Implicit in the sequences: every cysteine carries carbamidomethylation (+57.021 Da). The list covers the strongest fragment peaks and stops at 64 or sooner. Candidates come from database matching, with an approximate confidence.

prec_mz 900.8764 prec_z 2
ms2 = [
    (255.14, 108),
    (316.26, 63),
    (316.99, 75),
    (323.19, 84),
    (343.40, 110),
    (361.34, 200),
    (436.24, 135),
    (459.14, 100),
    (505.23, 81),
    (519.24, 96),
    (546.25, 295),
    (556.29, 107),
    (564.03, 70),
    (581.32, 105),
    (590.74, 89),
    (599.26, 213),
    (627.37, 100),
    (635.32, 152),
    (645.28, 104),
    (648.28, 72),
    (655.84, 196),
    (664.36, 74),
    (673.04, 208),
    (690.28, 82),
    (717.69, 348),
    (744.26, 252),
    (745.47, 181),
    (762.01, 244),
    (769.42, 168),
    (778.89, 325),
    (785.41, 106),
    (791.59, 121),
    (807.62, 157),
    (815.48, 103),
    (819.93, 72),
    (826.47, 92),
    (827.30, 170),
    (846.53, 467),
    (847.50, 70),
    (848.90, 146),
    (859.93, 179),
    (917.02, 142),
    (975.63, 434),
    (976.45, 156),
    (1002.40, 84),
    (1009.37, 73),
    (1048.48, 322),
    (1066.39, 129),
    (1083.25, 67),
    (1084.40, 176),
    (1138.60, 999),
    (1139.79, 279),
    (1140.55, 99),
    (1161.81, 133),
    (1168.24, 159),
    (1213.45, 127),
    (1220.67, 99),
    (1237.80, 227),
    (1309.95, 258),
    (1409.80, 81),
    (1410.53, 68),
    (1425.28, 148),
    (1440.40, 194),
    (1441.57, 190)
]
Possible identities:
1. DEM(ox)GDVYEEENIWR (very high, 99%)
Modified residues: oxidation on M3 | Elemental formula: C76H109N19O30S | Monoisotopic mass: 1799.7308 Da | Mass error: +4.1 ppm | Explained intensity: 46% | Backbone bonds with an ion: 9 of 13 | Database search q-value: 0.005 | Observed mass: 1799.738 Da | Cleavage: one end was not made by the enzyme
Ions assigned:
  343.40 y2-H2O
  361.34 y2
  546.25 b5-H2O
  564.03 b5
  635.32 a6
  645.28 b6-H2O
  717.69 y5
  778.89 y12++
  826.47 b7
  846.53 y6
  847.50 y6 isotope
  975.63 y7
  976.45 y7 isotope
  1066.39 b9-H2O
  1084.40 b9
  1138.60 y8
  1139.79 y8 isotope
  1213.45 b10
  1220.67 y9-NH3
  1237.80 y9
  1409.80 y11

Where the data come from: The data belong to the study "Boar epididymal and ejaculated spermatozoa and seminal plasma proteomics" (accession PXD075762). Species sampled: Sus scrofa domesticus. The study characterises the proteomes of boar epididymal spermatozoa, ejaculated spermatozoa and seminal plasma to identify seminal plasma proteins bound to ejaculated sperm. Pooled samples from several boars were separated by SDS-PAGE into 20 gel bands each, and each band was analysed by nanoLC-MS/MS, in technical triplicate for the sperm samples. Sample conditions: strain: Pietrain; material: epididymal spermatozoa; health: mature fertile; fraction: gel band 17; extract: SDS extraction, SDS-PAGE in-gel tryptic digest. Peptides were generated by digestion with trypsin. Data were collected with CID fragmentation on LTQ Orbitrap Velos. Fragment m/z values are accurate only to about 0.5.